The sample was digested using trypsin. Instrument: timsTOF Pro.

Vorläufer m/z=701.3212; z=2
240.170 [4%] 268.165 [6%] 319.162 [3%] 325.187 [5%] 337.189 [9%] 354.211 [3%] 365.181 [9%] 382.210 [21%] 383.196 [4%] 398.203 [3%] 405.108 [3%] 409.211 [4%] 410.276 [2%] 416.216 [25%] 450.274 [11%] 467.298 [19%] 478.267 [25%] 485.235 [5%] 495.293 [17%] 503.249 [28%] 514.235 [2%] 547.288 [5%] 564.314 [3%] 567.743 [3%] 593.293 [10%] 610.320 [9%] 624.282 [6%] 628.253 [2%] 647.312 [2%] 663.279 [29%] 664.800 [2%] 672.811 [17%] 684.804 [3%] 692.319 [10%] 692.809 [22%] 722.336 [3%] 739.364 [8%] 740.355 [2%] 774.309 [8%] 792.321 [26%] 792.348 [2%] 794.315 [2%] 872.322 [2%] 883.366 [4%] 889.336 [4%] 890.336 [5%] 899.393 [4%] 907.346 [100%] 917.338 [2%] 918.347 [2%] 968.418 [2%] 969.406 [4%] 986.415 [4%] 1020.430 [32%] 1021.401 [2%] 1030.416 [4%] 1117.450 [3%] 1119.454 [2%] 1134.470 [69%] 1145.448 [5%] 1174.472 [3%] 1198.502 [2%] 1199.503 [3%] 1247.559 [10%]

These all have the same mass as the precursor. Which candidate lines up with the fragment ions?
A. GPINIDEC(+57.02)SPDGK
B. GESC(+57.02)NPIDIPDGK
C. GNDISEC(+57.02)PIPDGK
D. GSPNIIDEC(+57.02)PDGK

Option A: GPINIDEC(+57.02)SPDGK. Count the b and y ions that match: 20 for A, 5 for B, 5 for C and 5 for D.

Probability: 0.99
Peak assignments: 319.16 y3; 416.22 y4; 503.25 y5; 663.28 y6; 792.32 y7; 907.35 y8; 1020.43 y9; 1134.47 y10; 567.74 y10++; 1247.56 y11; 624.28 y11++; 672.81 y12++; 268.17 b3; 382.21 b4; 495.29 b5; 610.32 b6; 739.36 b7; 899.39 b8; 986.42 b9; 1198.50 b11; 398.20 y4-H2O; 485.24 y5-H2O; 774.31 y7-H2O; 889.34 y8-H2O; 1117.45 y10-NH3; 365.18 b4-NH3; 478.27 b5-NH3; 593.29 b6-NH3; 722.34 b7-NH3; 968.42 b9-H2O; 969.41 b9-NH3; 240.17 a3; 354.21 a4; 467.30 a5; 692.32 precursor-H2O++; 692.81 precursor-NH3++; 325.19 internal PIN; 405.11 internal DEC(+57.02); 1199.50 b11 iso1